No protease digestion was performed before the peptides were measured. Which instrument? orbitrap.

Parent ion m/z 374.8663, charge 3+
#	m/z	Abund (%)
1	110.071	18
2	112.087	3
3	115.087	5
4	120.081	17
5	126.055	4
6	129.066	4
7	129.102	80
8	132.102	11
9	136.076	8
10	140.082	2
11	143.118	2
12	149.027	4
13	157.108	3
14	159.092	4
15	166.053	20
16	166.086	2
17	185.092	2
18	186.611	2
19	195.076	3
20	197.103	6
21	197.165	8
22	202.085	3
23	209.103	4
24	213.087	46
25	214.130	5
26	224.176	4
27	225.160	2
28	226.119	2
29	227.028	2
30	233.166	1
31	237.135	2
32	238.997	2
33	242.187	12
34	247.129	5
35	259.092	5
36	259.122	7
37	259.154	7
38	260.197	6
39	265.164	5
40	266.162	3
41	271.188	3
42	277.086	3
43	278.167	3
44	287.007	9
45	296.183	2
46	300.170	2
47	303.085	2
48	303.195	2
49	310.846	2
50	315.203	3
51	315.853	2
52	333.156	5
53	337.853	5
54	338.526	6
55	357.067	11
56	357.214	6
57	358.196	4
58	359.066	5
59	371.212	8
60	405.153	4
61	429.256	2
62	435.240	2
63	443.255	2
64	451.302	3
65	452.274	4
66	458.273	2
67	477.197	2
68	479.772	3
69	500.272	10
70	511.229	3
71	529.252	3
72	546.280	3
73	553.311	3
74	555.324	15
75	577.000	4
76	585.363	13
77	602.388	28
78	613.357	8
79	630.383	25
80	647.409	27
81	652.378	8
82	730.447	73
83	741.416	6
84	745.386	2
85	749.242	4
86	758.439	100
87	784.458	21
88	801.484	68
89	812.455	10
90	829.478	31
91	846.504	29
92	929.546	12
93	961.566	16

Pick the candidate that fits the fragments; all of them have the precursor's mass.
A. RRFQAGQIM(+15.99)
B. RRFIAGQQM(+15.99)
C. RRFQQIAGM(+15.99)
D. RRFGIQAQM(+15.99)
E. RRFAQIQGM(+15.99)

(D)
Counting the matched b and y ions gives 2 for A, 3 for B, 3 for C, 6 for D and 3 for E.

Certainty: 0.99
Interpreted peaks: 112.087 = imm(R-NH3), 120.081 = imm(F), 157.108 = b2 2+, 166.053 = y1, 259.154 = b4 2+, 277.086 = y2-NH3, 296.183 = b2-NH3, 371.212 = b6-NH3 2+, 443.255 = b3-NH3, 500.272 = b4-NH3, 602.388 = a5, 613.357 = b5-NH3, 630.383 = b5, 730.447 = a6, 741.416 = b6-NH3, 758.439 = b6, 801.484 = a7, 812.455 = b7-NH3, 829.478 = b7